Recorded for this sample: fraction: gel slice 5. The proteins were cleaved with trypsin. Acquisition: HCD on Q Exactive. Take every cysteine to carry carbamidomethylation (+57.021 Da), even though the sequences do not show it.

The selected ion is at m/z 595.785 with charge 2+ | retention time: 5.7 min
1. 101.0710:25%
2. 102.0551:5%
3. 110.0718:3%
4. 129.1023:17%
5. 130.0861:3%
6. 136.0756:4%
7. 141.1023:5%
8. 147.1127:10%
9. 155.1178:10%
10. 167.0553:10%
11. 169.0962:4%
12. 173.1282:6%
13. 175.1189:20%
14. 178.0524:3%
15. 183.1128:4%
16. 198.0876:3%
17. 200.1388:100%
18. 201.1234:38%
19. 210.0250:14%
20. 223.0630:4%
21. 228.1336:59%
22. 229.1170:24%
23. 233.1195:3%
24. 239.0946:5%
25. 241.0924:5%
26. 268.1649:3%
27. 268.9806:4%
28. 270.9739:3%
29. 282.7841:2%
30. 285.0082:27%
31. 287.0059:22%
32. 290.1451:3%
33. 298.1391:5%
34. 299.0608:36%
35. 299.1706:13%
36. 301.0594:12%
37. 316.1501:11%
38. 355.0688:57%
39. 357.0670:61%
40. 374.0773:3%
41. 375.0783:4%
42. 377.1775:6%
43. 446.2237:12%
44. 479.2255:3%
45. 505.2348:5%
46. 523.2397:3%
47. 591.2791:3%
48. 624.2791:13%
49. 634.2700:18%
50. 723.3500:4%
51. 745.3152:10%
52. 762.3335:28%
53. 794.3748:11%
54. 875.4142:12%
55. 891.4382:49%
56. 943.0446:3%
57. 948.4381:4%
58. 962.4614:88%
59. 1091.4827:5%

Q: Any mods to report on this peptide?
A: No, there is none to report.

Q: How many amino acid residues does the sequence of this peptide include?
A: Length: 10 residues.

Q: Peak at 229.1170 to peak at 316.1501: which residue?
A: Delta = 87.0331; match: serine (S) (residue mass 87.0320).

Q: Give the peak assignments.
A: y1 = 175.12, y2 = 290.15, y3 = 377.18, y4 = 505.23, y5 = 634.27, y6 = 762.33, y7 = 875.41, y8 = 962.46, y9 = 1091.48, b2 = 229.12, b3 = 316.15, y6-NH3 = 745.32, b3-H2O = 298.14, a2 = 201.12, Q immonium = 101.07, E immonium = 102.06

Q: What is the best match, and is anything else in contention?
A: VESLQEQSDR
Confidence: near certain
Runners-up: nothing close

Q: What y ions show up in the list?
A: y1, y2, y3, y4, y5, y6, y7, y8 and y9.